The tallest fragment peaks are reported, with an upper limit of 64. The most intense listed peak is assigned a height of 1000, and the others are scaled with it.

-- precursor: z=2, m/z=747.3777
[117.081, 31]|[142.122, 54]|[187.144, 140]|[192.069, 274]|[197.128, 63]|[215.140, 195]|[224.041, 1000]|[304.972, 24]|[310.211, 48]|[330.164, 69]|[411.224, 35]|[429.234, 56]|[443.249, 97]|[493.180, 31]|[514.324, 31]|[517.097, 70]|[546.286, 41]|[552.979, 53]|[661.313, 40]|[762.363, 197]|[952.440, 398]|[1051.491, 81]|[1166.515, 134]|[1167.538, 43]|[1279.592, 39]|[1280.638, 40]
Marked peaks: 546.286 y6+ | 661.313 y7+ +D | 762.363 y8+ +T | 952.440 y9+ +W[+3.9949] | 1051.491 y10+ +V | 1166.515 y11+ +D | 1279.592 y12+ +L | 215.140 b2+ +LT | 443.249 b4+ +LD | 197.128 b2-H2O+ | 310.211 b3-H2O+ | 187.144 a2+ | 330.164 internal TLD | 429.234 internal TLDV
Potential peptides:
* LTLDVW[+3.9949]TDGSTGPK (fairly confident)
Mods: oxidation to kynurenine on W6; Molecular formula: C65H104N16O24; Monoisotopic mass: 1492.7409 Da; Error: -0.1 ppm; Intensity explained: 49%; Backbone bonds with an ion: 7 of 13; Protein: DNA-directed RNA polymerase subunit alpha (rpoA, P20429); Precursor neutral mass: 1492.741 Da; Residues the ladder does not order: L1-T2, G9-K14

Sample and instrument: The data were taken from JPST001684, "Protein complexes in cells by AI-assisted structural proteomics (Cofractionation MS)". Organism of origin: Bacillus subtilis subsp. subtilis str. 168. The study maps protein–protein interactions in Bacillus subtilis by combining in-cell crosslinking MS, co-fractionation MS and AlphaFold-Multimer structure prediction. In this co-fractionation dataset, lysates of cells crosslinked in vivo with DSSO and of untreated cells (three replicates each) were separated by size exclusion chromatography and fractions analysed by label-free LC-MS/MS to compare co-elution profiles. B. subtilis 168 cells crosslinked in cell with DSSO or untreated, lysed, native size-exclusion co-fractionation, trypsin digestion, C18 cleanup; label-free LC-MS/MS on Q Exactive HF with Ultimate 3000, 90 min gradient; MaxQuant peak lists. Sample conditions: strain: 168. Protease used: trypsin.